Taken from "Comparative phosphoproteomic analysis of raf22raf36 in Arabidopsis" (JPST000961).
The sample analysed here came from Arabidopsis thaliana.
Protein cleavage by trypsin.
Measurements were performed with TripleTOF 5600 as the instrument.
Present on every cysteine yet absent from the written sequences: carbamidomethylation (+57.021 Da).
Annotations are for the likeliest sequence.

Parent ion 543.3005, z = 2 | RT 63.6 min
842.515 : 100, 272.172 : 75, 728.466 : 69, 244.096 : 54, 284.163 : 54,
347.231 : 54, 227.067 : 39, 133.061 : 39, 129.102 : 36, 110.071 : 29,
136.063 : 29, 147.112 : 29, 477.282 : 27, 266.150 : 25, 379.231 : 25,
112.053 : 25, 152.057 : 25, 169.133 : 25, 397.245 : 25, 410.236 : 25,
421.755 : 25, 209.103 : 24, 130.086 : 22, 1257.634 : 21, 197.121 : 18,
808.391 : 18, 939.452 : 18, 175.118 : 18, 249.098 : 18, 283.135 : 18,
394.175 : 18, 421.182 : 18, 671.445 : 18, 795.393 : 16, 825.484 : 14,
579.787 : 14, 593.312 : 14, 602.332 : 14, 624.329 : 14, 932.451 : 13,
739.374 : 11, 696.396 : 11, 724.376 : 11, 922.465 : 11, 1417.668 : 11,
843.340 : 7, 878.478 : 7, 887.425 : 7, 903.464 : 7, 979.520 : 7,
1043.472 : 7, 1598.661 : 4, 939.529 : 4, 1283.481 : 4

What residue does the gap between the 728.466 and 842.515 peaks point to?
Here the gap is 114.049, a match for asparagine (N) with its residue mass of 114.043.

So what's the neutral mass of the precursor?
Using (m/z − 1.00728) × 2, the mass is 1084.586 Da.

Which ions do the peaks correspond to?
147.112 is y1 +K, 347.231 is y3 +SL, 671.445 is y6 +KPV, 728.466 is y7 +G, 842.515 is y8 +N, 421.755 is y8++, 244.096 is b2 +DQ, 739.374 is b7, 129.102 is y1-H2O, 130.086 is y1-NH3, 825.484 is y8-NH3, 477.282 is y9-NH3++, 227.067 is b2-NH3, 808.391 is b8-H2O, 922.465 is b9-NH3, 266.150 is internal PVS-H2O, 284.163 is internal PVS, 397.245 is internal PVSL

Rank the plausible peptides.
DQNGKPVSLK (prob. 0.99)